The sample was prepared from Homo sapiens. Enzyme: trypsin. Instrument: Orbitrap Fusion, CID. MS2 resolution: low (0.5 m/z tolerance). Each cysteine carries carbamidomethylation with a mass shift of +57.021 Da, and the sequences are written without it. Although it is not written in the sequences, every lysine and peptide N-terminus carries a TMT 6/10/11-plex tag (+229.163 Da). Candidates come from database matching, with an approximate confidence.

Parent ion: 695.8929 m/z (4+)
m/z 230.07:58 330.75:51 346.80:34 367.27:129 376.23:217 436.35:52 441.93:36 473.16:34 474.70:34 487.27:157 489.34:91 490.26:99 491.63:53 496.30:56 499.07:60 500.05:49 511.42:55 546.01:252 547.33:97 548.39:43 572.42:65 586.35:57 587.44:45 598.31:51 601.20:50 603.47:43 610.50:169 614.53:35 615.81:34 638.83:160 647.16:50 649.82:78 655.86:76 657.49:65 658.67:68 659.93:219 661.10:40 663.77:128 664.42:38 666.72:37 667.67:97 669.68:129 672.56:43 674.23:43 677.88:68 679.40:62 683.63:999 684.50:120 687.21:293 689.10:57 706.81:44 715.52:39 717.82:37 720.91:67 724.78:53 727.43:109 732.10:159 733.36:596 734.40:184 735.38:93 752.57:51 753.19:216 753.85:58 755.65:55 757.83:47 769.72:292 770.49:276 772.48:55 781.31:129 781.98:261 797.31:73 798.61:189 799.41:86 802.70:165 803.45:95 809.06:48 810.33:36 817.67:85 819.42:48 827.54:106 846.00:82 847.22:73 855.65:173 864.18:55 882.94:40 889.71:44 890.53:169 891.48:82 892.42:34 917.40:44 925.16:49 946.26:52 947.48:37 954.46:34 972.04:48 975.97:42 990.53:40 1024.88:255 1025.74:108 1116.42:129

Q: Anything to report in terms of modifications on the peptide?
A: Nope.

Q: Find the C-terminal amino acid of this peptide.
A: Lysine, K.

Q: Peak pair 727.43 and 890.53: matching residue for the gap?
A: The match is tyrosine (Y): gap 163.10, residue mass 163.06.

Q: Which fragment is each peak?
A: y1 at 376.23; y2 at 489.34; y4 at 733.36; y4(2+) at 367.27; y5(2+) at 546.01; y6(2+) at 610.50; y7(2+) at 659.93; y9(2+) at 753.19; b4 at 727.43; b5 at 890.53; b8(2+) at 638.83; b9(2+) at 667.67; b10(2+) at 732.10; b11(2+) at 781.31; b12(2+) at 846.00; b13(2+) at 1024.88; b13(3+) at 683.63; a3 at 586.35; y10(2+) or y16(3+) at 817.67; y4 iso1 at 734.40; b5 iso1 at 891.48

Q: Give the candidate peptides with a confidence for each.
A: TPWLYEQEGEVEKPFIK
Assignment confidence: very strong, 99%
Alternative assignments: none close